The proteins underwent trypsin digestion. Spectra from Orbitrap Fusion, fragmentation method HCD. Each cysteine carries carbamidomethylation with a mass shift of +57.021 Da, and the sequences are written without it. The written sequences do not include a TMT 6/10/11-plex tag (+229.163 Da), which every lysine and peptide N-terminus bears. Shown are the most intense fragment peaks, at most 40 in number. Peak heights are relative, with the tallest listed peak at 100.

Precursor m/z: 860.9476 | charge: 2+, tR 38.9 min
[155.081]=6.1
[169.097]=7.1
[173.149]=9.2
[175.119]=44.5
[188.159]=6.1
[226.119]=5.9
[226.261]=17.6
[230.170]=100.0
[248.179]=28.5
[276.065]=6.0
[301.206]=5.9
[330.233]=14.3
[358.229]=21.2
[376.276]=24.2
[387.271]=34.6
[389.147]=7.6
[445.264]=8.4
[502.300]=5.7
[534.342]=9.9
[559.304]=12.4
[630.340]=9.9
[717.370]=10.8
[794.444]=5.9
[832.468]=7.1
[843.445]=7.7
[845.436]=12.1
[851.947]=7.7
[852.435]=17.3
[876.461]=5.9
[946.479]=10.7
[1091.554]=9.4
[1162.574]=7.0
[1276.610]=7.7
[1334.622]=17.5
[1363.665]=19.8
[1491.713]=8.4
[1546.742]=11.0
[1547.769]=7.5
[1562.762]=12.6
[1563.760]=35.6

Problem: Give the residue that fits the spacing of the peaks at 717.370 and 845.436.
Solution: Observed 128.066, residue mass 128.059, matched to glutamine (Q).

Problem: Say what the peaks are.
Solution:
  175.12 y1 +R
  387.27 y3 +IV
  502.30 y4 +D
  876.46 y7 +TLC
  1091.55 y9 +SQ
  1162.57 y10 +A
  1363.67 y12 +SN
  358.23 b1 +Q
  445.26 b2 +S
  559.30 b3 +N
  630.34 b4 +A
  717.37 b5 +S
  845.44 b6 +Q
  946.48 b7 +T
  1334.62 b10 +LCD
  330.23 a1
  851.95 precursor-18(2+)
  852.44 precursor-17(2+)
  276.07 internal CD
  389.15 internal LCD
  230.17 whole tag

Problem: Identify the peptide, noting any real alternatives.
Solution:
* QSNASQTLCDIVR (very strong)

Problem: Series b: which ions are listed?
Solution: b1, b2, b3, b4, b5, b6, b7 and b10.